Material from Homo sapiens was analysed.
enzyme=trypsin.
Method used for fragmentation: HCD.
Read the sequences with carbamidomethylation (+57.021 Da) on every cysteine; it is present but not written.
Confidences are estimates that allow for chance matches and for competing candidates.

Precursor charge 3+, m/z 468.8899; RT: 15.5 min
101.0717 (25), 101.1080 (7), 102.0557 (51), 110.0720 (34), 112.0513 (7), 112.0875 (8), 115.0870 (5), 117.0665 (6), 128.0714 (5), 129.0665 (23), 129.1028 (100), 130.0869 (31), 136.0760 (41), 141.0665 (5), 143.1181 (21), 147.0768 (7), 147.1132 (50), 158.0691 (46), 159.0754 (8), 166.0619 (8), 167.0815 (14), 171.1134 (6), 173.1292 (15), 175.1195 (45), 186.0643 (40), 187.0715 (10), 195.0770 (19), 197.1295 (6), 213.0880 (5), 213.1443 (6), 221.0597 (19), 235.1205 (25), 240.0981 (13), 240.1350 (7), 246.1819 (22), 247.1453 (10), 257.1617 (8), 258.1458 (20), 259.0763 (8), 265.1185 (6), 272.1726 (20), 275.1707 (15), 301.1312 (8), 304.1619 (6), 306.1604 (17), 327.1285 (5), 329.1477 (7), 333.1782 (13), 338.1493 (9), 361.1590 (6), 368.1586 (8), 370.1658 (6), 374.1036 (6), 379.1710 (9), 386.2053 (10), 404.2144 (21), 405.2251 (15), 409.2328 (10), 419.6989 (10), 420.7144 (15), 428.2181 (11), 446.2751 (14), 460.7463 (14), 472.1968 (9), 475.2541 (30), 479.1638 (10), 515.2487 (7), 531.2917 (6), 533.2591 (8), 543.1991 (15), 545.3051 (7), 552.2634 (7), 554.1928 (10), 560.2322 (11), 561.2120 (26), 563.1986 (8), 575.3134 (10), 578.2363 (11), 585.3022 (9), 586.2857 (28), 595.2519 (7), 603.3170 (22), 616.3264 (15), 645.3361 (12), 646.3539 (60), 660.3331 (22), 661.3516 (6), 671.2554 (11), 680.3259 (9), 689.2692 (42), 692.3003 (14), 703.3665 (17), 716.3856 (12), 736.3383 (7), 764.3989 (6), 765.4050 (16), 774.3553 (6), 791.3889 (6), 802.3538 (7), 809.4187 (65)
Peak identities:
147.1132 → y1 +K
275.1707 → y2 +Q
404.2144 → y3 +E
475.2541 → y4 +A
603.3170 → y5 +Q
716.3856 → y6 +L
561.2120 → b4
689.2692 → b5 +Q
802.3538 → b6 +L
129.1028 → y1-H2O
130.0869 → y1-NH3
257.1617 → y2-H2O
258.1458 → y2-NH3
386.2053 → y3-H2O
585.3022 → y5-H2O
586.2857 → y5-NH3
543.1991 → b4-H2O
671.2554 → b5-H2O
102.0557 → a1
774.3553 → a6
329.1477 → QAE internal
101.0717 → imm Q
101.1080 → imm K
112.0875 → imm R-NH3
Putative IDs:
1) ERCDQLQAEQK: high
Theoretical neutral mass: 1403.6463 Da; Protein: Tax1-binding protein 1 (TAX1BP1, Q86VP1); Observed mass: 1403.648 Da
Looks chimeric with: KYAEAVTR, charge 2, m/z 469.26; its peaks: y1 175.1195, y4 446.2751, y5 575.3134, y6 646.3539, y7 809.4187